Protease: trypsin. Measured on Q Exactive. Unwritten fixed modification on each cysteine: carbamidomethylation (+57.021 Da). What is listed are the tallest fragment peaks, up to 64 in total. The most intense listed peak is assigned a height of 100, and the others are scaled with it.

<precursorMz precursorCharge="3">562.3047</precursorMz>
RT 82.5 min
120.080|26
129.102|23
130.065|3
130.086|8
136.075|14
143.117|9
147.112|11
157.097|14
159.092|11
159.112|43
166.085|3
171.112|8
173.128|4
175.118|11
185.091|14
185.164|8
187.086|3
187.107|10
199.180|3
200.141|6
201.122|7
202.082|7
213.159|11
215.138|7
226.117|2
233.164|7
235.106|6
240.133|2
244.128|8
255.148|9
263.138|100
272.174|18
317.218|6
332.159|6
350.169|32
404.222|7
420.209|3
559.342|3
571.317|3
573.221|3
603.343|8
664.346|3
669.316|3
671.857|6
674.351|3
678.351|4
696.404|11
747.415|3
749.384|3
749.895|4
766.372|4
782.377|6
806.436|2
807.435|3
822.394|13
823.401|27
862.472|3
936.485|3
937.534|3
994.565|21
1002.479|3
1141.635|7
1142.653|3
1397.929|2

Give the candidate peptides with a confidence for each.
1) SVGVSNFGIQHLEGIK (0.99)

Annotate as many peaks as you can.
120.080 imm(F)
129.102 y1-H2O
130.086 y1-NH3
147.112 y1
159.112 y3++
187.107 b2
226.117 b3-H2O
244.128 b3
317.218 y3
404.222 y7-NH3++
559.342 y5
571.317 y10++
671.857 y12++
696.404 y6
749.895 y14++
807.435 y7-NH3
937.534 y8
994.565 y9
1141.635 y10